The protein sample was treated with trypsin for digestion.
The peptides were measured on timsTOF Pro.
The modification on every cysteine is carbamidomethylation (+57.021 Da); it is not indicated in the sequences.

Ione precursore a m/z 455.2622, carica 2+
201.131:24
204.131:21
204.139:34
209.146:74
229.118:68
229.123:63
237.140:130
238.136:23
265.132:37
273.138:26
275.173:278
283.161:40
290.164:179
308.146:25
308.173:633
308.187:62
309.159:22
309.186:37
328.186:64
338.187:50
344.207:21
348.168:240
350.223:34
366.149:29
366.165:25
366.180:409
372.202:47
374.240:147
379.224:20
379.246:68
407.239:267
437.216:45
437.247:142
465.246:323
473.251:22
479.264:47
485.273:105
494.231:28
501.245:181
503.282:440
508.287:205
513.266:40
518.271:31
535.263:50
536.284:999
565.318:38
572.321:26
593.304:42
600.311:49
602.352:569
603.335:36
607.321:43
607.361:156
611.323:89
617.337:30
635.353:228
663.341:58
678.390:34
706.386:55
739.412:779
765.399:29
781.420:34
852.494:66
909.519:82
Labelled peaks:
y(3): 275.173
y(4): 374.240
y(5): 503.282
y(6): 602.352
y(7): 739.412
y(8): 852.494
b(3): 308.173
b(4): 407.239
b(5): 536.284
b(6): 635.353
b(7): 706.386
y(5)-H2O: 485.273
b(3)-H2O: 290.164
b(5)-H2O: 518.271
b(6)-H2O: 617.337
a(4): 379.246
a(5): 508.287
a(6): 607.361
a(7): 678.390
p: 909.519
VE internal: 229.118
VEV internal: 328.186
HVE-H2O internal: 348.168
HVE internal: 366.180
HVEV internal: 465.246
IHVE internal: 479.264
Matches:
1. GIHVEVAGK - 0.99
Calculated monoisotopic mass: 908.5080 Da; Precursor error: +2.1 ppm; Share of listed intensity explained: 78%; Bond coverage: 7 of 8; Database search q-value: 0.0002; Measured neutral mass: 908.510 Da; Order not fixed by the main ion series: G8-K9